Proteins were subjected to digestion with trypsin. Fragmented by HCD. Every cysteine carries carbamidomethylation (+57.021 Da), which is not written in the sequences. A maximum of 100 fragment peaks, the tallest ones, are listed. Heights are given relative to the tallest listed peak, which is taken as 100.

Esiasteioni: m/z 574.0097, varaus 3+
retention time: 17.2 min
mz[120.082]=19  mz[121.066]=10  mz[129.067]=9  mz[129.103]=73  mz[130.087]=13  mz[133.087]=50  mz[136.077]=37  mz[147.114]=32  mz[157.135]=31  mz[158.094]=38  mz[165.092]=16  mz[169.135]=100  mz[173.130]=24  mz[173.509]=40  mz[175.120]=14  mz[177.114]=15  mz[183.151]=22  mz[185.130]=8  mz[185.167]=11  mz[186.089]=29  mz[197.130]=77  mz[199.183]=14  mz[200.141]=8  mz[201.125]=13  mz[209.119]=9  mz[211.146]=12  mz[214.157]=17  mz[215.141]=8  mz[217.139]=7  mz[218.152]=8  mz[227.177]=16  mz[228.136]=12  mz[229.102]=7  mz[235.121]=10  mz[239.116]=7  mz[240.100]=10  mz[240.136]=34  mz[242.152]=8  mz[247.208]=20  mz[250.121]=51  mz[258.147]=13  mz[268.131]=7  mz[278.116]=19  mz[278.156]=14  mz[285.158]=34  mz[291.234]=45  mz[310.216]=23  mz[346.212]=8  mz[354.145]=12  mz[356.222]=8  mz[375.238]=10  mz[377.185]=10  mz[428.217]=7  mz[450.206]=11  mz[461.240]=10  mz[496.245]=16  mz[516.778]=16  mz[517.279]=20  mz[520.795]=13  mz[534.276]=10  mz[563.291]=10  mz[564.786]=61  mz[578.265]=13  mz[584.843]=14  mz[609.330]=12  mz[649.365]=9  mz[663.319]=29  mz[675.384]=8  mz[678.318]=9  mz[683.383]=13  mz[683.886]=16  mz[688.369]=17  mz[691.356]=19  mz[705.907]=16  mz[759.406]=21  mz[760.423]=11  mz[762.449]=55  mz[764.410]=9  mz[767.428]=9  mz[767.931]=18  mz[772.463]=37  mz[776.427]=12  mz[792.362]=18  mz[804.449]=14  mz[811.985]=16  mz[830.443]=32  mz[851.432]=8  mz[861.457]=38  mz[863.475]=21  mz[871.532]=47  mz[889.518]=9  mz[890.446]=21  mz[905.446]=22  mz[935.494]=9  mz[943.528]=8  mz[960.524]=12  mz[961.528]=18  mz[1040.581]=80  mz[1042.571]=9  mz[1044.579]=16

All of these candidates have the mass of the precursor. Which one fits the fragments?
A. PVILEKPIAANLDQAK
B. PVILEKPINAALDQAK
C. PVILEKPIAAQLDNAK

A, peptide PVILEKPIAANLDQAK.

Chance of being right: 99%
What each peak is: 169.135 -> a2, 1040.581 -> y10, 197.130 -> b2, 129.103 -> y1-H2O, 762.449 -> y14(2+), 830.443 -> y8, 147.114 -> y1, 310.216 -> b3, 759.406 -> y7, 688.369 -> y6, 811.985 -> y15(2+), 705.907 -> y13(2+), 584.843 -> y11(2+), 130.087 -> y1-NH3, 201.125 -> y2-NH3, 520.795 -> y10(2+), 461.240 -> y4, 649.365 -> y12(2+), 943.528 -> y9, 218.152 -> y2, 346.212 -> y3, 200.141 -> y2-H2O, 356.222 -> internal ILE, 428.217 -> internal LDQA